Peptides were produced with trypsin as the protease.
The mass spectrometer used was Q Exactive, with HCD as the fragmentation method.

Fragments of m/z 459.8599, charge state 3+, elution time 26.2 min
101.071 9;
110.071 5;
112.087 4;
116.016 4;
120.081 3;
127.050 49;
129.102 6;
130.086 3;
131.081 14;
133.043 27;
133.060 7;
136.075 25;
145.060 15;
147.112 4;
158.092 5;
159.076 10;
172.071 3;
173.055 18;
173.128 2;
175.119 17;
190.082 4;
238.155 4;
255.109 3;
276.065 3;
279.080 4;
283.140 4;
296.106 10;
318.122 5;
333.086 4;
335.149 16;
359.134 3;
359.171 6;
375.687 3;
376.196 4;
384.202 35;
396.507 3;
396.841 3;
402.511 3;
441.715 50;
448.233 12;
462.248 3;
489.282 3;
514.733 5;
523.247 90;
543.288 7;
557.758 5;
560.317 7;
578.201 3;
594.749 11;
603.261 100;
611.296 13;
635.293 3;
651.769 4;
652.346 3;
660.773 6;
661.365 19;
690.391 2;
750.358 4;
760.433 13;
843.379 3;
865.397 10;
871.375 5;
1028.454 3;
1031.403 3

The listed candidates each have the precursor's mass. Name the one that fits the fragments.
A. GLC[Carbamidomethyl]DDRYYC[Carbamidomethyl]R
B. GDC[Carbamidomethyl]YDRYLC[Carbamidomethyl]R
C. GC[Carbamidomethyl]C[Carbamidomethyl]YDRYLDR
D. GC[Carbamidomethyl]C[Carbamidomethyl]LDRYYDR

GDC[Carbamidomethyl]YDRYLC[Carbamidomethyl]R, candidate B.

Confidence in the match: high, 99%
Fragment annotation: 175.119 = y1, 335.149 = y2, 448.233 = y3, 611.296 = y4, 384.202 = y5^2+, 441.715 = y6^2+, 523.247 = y7^2+, 603.261 = y8^2+, 402.511 = y8^3+, 660.773 = y9^2+, 173.055 = b2, 333.086 = b3, 158.092 = y1-NH3, 318.122 = y2-NH3, 375.687 = y5-NH3^2+, 865.397 = y6-NH3, 1028.454 = y7-NH3, 514.733 = y7-NH3^2+, 594.749 = y8-NH3^2+, 651.769 = y9-H2O^2+, 145.060 = a2, 276.065 = DC[Carbamidomethyl] internal, 112.087 = imm(R-NH3), 133.043 = imm(C(cam)), 136.075 = imm(Y)